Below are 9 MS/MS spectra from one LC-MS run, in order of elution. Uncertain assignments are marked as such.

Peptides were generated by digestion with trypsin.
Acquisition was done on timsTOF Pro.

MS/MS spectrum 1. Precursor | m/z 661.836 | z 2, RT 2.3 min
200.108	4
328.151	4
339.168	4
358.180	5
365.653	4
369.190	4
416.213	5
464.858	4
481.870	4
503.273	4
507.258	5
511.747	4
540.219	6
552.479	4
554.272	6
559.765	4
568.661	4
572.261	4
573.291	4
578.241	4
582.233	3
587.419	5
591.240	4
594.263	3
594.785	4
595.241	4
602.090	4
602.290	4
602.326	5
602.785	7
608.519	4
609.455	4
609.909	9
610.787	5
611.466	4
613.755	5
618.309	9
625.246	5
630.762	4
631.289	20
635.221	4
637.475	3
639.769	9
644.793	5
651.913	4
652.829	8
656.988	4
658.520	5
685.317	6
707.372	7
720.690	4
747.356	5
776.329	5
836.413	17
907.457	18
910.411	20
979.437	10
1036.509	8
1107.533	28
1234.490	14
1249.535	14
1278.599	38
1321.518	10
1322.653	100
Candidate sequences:
1) SKAEAESLYQS[Dehydrated]K (75%)
2) SKAEAES[Dehydrated]LYQSK (10%)
Same sequence; the site is what is uncertain.
Protein: Keratin, type II cytoskeletal 1 (KRT1, P04264)
Matched peaks under the best match: 507.258 y4, 707.372 y6 +SL, 836.413 y7 +E, 907.457 y8 +A, 1036.509 y9 +E, 618.309 y11^2 +KA, 416.213 b4, 1107.533 b10, 554.272 b10^2, 602.326 y5-H2O, 685.317 b7-H2O, 652.829 prec-H2O^2, 1322.653 prec

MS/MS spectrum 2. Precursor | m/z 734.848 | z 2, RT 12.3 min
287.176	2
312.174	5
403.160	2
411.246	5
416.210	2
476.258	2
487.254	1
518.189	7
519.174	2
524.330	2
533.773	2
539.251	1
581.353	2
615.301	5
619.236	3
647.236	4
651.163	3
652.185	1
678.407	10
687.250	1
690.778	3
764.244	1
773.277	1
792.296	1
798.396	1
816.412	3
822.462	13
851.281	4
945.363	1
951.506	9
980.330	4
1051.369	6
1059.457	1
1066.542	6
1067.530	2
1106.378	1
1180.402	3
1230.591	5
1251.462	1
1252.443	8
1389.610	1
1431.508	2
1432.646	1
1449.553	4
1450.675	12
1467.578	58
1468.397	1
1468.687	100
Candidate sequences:
1) QE[Dehydrated]YDESGPGIVHR (90%)
Modified residues: dehydration on E2
Cleavages seen: 9 of 12
Matched peaks: 312.174 y2 +HR, 411.246 y3 +V, 524.330 y4 +I, 581.353 y5 +G, 678.407 y6 +P, 822.462 y8 +SG, 951.506 y9 +E, 476.258 y9^2, 1066.542 y10 +D, 533.773 y10^2, 615.301 y11^2 +Y, 403.160 b3 +QE[Dehydrated]Y, 518.189 b4 +D, 647.236 b5 +E, 945.363 b9, 773.277 b7-H2O, 619.236 a5, 1468.687 prec, 519.174 int(E[Dehydrated]YDE)

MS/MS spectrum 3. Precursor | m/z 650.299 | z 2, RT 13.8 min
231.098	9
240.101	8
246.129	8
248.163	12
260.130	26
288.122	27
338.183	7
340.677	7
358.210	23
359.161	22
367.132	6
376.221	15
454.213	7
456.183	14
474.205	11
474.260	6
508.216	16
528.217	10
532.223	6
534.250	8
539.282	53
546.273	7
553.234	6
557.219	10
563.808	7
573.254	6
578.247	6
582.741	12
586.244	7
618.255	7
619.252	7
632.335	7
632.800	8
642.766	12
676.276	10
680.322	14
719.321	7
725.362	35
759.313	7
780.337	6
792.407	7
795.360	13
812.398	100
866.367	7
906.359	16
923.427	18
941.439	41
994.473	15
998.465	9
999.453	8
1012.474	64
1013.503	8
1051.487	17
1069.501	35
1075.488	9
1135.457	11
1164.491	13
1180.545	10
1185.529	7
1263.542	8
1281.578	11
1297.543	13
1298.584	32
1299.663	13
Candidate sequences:
1) [Carbamidomethyl]-TEAESWYQTK (40%)
2) TE[Carbamidomethyl]AESWYQTK (30%)
Same sequence; the site is what is uncertain.
Matched peaks under the best match: 248.163 y2 +TK, 376.221 y3 +Q, 539.282 y4 +Y, 725.362 y5 +W, 812.398 y6 +S, 941.439 y7 +E, 1012.474 y8 +A, 288.122 b2 +[Carbamidomethyl]-TE, 359.161 b3 +A, 358.210 y3-H2O, 795.360 y6-NH3, 923.427 y7-H2O, 994.473 y8-H2O, 557.219 b5-H2O, 906.359 b7-H2O, 1135.457 b9-H2O

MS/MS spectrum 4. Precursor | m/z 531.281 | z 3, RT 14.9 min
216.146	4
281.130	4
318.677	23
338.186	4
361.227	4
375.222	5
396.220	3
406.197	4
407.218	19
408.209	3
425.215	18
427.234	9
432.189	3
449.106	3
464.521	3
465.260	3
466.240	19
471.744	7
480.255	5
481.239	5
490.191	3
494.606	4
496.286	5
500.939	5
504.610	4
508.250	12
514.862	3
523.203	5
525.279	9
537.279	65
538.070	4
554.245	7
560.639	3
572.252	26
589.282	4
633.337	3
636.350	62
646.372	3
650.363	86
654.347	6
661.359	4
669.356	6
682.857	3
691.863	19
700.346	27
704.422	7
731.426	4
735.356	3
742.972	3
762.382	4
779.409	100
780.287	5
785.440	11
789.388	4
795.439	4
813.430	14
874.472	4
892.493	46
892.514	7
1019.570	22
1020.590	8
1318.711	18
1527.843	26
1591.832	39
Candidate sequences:
1) QVAGS[Dehydrated]M[Oxidation]KLELAQYR (75%)
Matched peaks: 338.186 y2 +YR, 466.240 y3 +Q, 537.279 y4 +A, 650.363 y5 +L, 779.409 y6 +E, 892.493 y7 +L, 1020.590 y8 +K, 682.857 y12^2, 425.215 b5, 572.252 b6 +M[Oxidation], 700.346 b7 +K, 813.430 b8 +L, 407.218 b8^2, 471.744 b9^2 +E, 633.337 y5-NH3, 762.382 y6-NH3, 874.472 y7-H2O, 508.250 b6-CH4SO, 554.245 b6-H2O, 636.350 b7-CH4SO, 785.440 a8, 525.279 prec-H2O^3, 1591.832 prec

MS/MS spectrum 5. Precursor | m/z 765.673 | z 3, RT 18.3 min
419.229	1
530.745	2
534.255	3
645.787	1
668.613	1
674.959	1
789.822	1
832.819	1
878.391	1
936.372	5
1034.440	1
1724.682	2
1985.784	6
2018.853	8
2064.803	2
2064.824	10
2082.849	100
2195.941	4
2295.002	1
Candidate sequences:
1) VIPNFM[Oxidation]C[Carbamidomethyl]QGGDFQNHN[Deamidated]GTGGK (90%)
Modified residues: oxidation on M6, carbamidomethylation on C7 and deamidation on N16
Cleavages seen: 9 of 20
Matched peaks: 419.229 y5, 534.255 y6 +N[Deamidated], 530.745 y10^2, 1724.682 y16, 936.372 y17^2 +F, 1985.784 y18 +N, 2082.849 y19 +P, 2195.941 y20 +I, 878.391 b7, 2018.853 y19-CH4SO, 2064.824 y19-H2O, 2295.002 prec

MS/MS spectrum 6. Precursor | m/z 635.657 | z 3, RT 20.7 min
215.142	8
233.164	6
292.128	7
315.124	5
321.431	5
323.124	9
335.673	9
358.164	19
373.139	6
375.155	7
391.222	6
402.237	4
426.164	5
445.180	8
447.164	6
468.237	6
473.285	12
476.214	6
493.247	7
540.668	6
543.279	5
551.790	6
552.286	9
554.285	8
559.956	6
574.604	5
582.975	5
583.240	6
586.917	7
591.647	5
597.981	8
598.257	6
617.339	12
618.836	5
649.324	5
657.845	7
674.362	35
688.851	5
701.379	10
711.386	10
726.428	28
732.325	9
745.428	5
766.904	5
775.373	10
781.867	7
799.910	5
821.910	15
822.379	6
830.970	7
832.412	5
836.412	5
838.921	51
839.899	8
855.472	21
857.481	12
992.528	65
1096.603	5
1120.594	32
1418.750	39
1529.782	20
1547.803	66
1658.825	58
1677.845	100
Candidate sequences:
1) DLEEANIQHEGT[Dehydrated]LANLR (80%)
Matched peaks: 473.285 y4, 726.428 y7 +GT[Dehydrated]L, 855.472 y8 +E, 992.528 y9 +H, 1120.594 y10 +Q, 617.339 y11^2 +I, 674.362 y12^2 +N, 1418.750 y13 +A, 1547.803 y14 +E, 838.921 y15^2 +E, 358.164 b3 +DLE, 551.790 y10-H2O^2, 552.286 y10-NH3^2, 1529.782 y14-H2O, 1658.825 y15-H2O

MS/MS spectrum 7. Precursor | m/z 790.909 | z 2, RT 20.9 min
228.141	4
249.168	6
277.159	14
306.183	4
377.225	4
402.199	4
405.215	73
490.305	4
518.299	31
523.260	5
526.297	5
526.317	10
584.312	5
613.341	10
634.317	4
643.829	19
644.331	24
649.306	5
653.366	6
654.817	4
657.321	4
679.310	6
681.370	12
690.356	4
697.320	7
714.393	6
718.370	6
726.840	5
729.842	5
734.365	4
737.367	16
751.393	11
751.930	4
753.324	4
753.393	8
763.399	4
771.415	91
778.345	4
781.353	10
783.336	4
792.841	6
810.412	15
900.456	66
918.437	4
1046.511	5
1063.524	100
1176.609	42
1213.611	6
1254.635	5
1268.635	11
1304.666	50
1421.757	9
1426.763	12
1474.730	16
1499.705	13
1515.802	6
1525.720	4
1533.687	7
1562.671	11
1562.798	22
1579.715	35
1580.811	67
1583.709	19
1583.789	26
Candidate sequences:
1) IYQIYEGTS[Dehydrated]QIQR (55%)
2) IYQIYEGT[Dehydrated]SQIQR (5%)
Same sequence; the site is what is uncertain.
Matched peaks under the best match: 613.341 y5, 714.393 y6 +T, 771.415 y7 +G, 900.456 y8 +E, 1063.524 y9 +Y, 1176.609 y10 +I, 1304.666 y11 +Q, 734.365 y12^2 +Y, 277.159 b2 +IY, 405.215 b3 +Q, 518.299 b4 +I, 681.370 b5 +Y, 810.412 b6 +E, 526.317 y4-H2O, 753.393 y7-H2O, 523.260 y9-H2O^2, 643.829 y11-H2O^2, 644.331 y11-NH3^2, 377.225 a3, 490.305 a4, 653.366 a5, 1580.811 prec

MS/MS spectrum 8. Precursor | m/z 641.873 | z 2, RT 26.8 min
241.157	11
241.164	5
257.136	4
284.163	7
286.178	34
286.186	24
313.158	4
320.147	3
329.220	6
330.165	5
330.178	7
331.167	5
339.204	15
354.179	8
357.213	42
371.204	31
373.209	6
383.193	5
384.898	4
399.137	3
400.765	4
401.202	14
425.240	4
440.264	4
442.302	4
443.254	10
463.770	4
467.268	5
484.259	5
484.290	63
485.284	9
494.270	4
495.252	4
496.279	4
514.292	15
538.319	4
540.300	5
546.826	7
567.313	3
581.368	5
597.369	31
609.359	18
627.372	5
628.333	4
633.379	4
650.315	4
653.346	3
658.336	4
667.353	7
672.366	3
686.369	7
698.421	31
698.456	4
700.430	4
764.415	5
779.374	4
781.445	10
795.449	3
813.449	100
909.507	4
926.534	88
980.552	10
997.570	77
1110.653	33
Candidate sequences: none found

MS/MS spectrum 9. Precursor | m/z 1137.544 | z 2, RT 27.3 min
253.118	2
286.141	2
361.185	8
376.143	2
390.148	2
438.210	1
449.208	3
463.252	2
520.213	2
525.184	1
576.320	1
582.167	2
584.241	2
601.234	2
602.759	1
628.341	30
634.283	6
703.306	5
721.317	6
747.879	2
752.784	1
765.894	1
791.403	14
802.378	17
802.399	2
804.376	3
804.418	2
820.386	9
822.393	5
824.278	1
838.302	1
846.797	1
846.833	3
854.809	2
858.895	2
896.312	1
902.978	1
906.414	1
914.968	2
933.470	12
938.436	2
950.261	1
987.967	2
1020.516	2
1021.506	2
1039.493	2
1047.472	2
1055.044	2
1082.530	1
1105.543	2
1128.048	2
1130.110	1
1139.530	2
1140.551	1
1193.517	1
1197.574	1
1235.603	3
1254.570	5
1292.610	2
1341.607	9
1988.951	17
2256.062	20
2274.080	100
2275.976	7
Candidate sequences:
1) [Carbamidomethyl]-DLYANSVLSGGTTM[Oxidation]YPGIADR (70%)
Matched peaks: 361.185 y3 +ADR, 628.341 y6 +PGI, 791.403 y7 +Y, 938.436 y8 +M[Oxidation], 1039.493 y9 +T, 1140.551 y10 +T, 1197.574 y11 +G, 1254.570 y12 +G, 1341.607 y13 +S, 1988.951 y19, 286.141 b2 +[Carbamidomethyl]-DL, 449.208 b3 +Y, 634.283 b5 +AN, 721.317 b6 +S, 820.386 b7 +V, 933.470 b8 +L, 1020.516 b9 +S, 1235.603 b12 +GGT, 703.306 b6-H2O, 802.378 b7-H2O, 1105.543 prec-CH4SO^2, 2274.080 prec